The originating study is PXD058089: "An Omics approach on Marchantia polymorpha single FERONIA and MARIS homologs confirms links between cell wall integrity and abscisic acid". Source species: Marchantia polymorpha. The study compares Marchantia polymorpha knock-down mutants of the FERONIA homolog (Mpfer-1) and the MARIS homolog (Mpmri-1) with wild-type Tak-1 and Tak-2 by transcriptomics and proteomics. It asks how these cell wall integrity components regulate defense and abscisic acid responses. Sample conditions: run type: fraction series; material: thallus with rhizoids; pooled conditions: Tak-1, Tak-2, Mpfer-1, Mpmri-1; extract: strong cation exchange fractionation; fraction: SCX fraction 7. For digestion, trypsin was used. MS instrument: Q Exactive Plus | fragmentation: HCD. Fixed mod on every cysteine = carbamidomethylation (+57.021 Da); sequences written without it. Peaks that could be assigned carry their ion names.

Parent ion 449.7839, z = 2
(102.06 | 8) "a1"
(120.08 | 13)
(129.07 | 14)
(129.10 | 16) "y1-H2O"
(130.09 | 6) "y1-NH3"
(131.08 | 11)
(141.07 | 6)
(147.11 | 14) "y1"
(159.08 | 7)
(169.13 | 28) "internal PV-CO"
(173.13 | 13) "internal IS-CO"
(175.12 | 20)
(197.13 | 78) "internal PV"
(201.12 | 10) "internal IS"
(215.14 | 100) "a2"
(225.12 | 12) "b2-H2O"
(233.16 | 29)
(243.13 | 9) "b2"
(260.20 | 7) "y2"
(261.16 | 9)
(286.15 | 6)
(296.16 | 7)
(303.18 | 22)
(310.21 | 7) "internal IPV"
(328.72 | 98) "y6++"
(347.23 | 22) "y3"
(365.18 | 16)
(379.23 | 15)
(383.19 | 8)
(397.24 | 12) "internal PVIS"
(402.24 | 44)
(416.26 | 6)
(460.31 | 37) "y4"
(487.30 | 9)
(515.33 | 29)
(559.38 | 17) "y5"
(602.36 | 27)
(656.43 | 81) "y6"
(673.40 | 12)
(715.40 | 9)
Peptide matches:
#1 EIPVISLK (very strong)
Mods: none | Monoisotopic mass: 897.5535 Da | Explained intensity: 64% | Cleavages seen: 6 of 7 | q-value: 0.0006 | From protein: Fe2OG dioxygenase domain-containing protein (AXG93_4689s1130, A0A176WKE4) | Location: 55-62 | Species: Marchantia polymorpha | Measured neutral mass: 897.553 Da | Order not fixed by the main ion series: E1-I2